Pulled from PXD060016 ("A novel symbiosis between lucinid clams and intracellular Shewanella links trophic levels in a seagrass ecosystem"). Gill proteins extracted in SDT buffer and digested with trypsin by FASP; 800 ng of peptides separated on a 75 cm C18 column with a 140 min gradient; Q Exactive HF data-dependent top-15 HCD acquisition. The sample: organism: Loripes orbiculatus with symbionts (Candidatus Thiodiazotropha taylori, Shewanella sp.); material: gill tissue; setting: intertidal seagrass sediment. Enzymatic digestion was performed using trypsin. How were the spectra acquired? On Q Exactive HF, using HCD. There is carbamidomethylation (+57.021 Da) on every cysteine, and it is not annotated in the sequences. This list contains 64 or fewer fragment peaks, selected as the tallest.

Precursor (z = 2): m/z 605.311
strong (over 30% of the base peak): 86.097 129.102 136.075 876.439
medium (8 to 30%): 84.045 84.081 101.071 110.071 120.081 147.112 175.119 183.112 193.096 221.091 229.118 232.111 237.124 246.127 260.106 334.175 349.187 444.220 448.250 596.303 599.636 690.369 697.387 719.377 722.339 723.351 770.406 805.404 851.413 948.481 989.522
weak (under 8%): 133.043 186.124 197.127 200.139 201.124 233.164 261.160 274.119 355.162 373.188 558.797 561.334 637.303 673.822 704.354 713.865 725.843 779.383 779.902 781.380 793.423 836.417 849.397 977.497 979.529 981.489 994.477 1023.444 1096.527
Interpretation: GYLADELVSSR (99%)
Modified residues: none
Matched intensity: 40%
Cleavages seen: 6 of 10
From protein: DNA-directed RNA polymerase (rpoB, A0A9E4N4T0)
Explained peaks: 86.097 imm. L/I | 876.439 y8 | 136.075 imm. Y | 175.119 y1 | 805.404 y7 | 221.091 b2 | 193.096 a2 | 84.045 imm. E-H2O | 334.175 b3 | 448.250 y4 | 596.303 precursor-H2O^2 | 989.522 y9 | 561.334 y5